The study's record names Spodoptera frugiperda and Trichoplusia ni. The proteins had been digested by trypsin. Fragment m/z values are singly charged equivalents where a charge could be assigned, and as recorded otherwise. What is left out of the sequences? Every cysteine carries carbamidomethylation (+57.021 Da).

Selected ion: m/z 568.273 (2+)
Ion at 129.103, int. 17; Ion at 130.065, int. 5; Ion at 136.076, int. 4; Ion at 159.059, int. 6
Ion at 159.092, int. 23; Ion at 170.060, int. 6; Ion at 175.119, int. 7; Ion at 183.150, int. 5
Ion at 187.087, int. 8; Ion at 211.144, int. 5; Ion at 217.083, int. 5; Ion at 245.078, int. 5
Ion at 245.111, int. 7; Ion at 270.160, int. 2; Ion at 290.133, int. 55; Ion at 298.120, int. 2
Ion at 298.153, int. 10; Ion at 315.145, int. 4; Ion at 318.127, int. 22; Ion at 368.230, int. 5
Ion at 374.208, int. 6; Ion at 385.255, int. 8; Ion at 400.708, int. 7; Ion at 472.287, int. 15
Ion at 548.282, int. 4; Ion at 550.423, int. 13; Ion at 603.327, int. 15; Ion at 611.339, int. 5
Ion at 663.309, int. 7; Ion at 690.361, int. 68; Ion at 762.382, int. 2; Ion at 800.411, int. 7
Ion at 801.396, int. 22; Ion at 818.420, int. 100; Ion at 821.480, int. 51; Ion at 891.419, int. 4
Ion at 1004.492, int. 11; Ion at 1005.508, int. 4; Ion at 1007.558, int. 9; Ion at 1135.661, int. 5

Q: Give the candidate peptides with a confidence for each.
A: MWQSMSPLR (secure)

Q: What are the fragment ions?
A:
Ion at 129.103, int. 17 [unassigned]; Ion at 130.065, int. 5 [unassigned]; Ion at 136.076, int. 4 [unassigned]; Ion at 159.059, int. 6 [unassigned]
Ion at 159.092, int. 23 [imm. W]; Ion at 170.060, int. 6 [unassigned]; Ion at 175.119, int. 7 [y1]; Ion at 183.150, int. 5 [int(PL-CO)]
Ion at 187.087, int. 8 [unassigned]; Ion at 211.144, int. 5 [int(PL)]; Ion at 217.083, int. 5 [unassigned]; Ion at 245.078, int. 5 [unassigned]
Ion at 245.111, int. 7 [unassigned]; Ion at 270.160, int. 2 [unassigned]; Ion at 290.133, int. 55 [a2]; Ion at 298.120, int. 2 [unassigned]
Ion at 298.153, int. 10 [unassigned]; Ion at 315.145, int. 4 [int(WQ)]; Ion at 318.127, int. 22 [b2]; Ion at 368.230, int. 5 [y3-NH3]
Ion at 374.208, int. 6 [unassigned]; Ion at 385.255, int. 8 [y3]; Ion at 400.708, int. 7 [y7-H2O^2]; Ion at 472.287, int. 15 [y4]
Ion at 548.282, int. 4 [unassigned]; Ion at 550.423, int. 13 [unassigned]; Ion at 603.327, int. 15 [y5]; Ion at 611.339, int. 5 [unassigned]
Ion at 663.309, int. 7 [unassigned]; Ion at 690.361, int. 68 [y6]; Ion at 762.382, int. 2 [unassigned]; Ion at 800.411, int. 7 [y7-H2O]
Ion at 801.396, int. 22 [y7-NH3]; Ion at 818.420, int. 100 [y7]; Ion at 821.480, int. 51 [unassigned]; Ion at 891.419, int. 4 [unassigned]
Ion at 1004.492, int. 11 [y8]; Ion at 1005.508, int. 4 [unassigned]; Ion at 1007.558, int. 9 [unassigned]; Ion at 1135.661, int. 5 [unassigned]

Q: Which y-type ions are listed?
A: y1, y3, y4, y5, y6, y7 and y8.

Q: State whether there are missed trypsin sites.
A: The peptide contains none.

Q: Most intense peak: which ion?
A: For m/z 818.420, the assignment is y7: the last 7 residues (QSMSPLR), charge 1+.